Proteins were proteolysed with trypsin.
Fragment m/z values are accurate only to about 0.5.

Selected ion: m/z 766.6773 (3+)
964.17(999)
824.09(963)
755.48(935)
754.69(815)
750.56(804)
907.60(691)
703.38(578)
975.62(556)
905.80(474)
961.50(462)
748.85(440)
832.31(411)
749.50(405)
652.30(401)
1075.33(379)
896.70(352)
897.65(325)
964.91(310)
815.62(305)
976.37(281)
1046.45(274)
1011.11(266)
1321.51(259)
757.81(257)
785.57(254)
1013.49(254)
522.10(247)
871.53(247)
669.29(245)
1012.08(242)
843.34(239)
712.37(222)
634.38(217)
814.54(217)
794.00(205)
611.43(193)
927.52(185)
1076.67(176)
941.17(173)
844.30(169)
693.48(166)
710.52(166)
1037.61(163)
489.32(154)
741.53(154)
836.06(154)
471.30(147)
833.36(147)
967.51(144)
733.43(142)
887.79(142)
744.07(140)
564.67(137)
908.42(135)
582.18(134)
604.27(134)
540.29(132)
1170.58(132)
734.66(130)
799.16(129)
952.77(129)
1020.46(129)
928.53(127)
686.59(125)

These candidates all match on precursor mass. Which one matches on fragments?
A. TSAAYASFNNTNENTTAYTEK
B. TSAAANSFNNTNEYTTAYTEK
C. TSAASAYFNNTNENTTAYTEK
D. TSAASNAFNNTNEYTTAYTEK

Best fit: C
Matched fragment ions of the b and y series: 10 for A, 5 for B, 13 for C and 6 for D.

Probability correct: 0.99
Matched peaks: b6-H2O+ at 471.30; b6+ at 489.32; y4+ at 540.29; b11++ at 564.67; y5+ at 611.43; b7-H2O+ at 634.38; b7+ at 652.30; b13++ at 686.59; y12++ at 693.48; y6+ at 712.37; y13++ at 750.56; b15++ at 794.00; y14++ at 824.09; y15++ at 905.80; y8+ at 927.52; y8+ isotope at 928.53; y16++ at 941.17; b18++ at 961.50; b20++ at 1076.67; y10+ at 1170.58